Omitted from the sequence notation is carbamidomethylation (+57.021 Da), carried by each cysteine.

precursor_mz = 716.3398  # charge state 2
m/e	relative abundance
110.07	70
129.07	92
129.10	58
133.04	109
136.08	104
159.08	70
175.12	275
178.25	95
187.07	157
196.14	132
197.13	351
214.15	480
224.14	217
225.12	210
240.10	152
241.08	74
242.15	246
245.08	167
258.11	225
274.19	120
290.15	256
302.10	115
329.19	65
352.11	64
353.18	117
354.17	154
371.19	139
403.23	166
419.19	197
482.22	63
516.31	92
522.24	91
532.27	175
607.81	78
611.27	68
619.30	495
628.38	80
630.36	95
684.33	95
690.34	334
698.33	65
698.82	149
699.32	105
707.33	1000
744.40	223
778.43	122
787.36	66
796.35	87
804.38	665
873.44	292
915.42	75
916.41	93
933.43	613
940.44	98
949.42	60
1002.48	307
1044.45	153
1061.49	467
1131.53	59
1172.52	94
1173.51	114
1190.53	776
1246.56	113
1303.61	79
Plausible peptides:
1) QLEQENASLES[Formyl]R - 90%
Chemical formula: C57H94N18O25; Monoisotopic mass: 1430.6638 Da; Matched intensity: 69%; Source protein: Keratin, type I cuticular Ha5 (KRT35, Q92764); Taxon: Homo sapiens; Precursor neutral mass: 1430.665 Da; Order taken from the database: none
Matched peaks:
707.33 p-H2O(2+)
1190.53 y10
804.38 y7
933.43 y8
619.30 y5
214.15 a2
1061.49 y9
690.34 y6
175.12 y1
290.15 y2
242.15 b2
258.11 int EQ
224.14 b2-H2O
225.12 b2-NH3
419.19 y3
532.27 y4
245.08 int ES[Formyl]
354.17 b3-NH3
1044.45 y9-NH3
240.10 int EQ-H2O
371.19 b3
353.18 b3-H2O
1173.51 y10-NH3
1172.52 y10-H2O
916.41 y8-NH3
522.24 y9-H2O(2+)
796.35 b7-NH3
1303.61 y11
915.42 y8-H2O
159.08 int AS
611.27 b5-NH3
787.36 y7-NH3
482.22 b4-NH3

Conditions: The biological material was derived from Homo sapiens. Recorded for this sample: material: laser-microdissected glomeruli from FFPE kidney allograft biopsy. Digestion: trypsin. Data were collected on Orbitrap Fusion Lumos.